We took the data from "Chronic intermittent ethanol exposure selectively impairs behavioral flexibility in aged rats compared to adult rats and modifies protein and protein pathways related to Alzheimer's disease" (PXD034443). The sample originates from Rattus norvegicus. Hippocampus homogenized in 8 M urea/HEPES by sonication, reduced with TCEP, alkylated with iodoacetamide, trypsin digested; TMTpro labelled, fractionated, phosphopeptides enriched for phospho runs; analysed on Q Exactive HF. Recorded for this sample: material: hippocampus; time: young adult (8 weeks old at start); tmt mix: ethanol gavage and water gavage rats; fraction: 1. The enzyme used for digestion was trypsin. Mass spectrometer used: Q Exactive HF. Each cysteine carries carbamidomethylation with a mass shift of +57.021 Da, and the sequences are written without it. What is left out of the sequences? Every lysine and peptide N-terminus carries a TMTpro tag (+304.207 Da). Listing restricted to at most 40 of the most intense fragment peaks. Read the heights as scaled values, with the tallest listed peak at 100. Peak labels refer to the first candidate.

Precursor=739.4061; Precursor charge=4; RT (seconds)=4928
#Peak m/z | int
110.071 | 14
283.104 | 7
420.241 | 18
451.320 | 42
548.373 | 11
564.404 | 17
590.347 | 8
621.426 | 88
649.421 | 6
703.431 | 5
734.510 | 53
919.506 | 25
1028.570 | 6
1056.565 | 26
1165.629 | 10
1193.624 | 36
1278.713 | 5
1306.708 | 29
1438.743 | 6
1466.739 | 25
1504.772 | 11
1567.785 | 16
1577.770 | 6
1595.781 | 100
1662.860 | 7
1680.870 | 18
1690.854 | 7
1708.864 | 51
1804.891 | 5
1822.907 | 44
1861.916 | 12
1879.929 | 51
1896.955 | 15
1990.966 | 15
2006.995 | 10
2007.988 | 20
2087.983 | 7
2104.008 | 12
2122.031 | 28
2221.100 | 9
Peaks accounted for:
110.07 imm. H
420.24 b1
451.32 y1
564.40 y2
590.35 b3
621.43 y3
703.43 b4
734.51 y4
919.51 b6
1028.57 a7
1056.57 b7
1165.63 a8
1193.62 b8
1278.71 a9
1306.71 b9
1438.74 a10
1466.74 b10
1567.79 a11
1577.77 b11-H2O
1595.78 b11
1680.87 a12
1690.85 b12-H2O
1708.86 b12
1804.89 b13-H2O
1822.91 b13
1861.92 b14-H2O
1879.93 b14
1990.97 b15-NH3
2007.99 b15
2104.01 b16-H2O
2122.03 b16
2221.10 b17
Sequence: N(+0.98)GLLTDHHICEINGQNVIGLK
Confidence: 0.99
Other contenders: none in contention
Mods: deamidation on N1
Calculated monoisotopic mass: 2953.5941 Da
Error: +0.4 ppm
Explained intensity: 92%
Cleavages seen: 18 of 20
Protein's organism: Rattus norvegicus
Residues the ladder does not order: G2-L3, T5-D6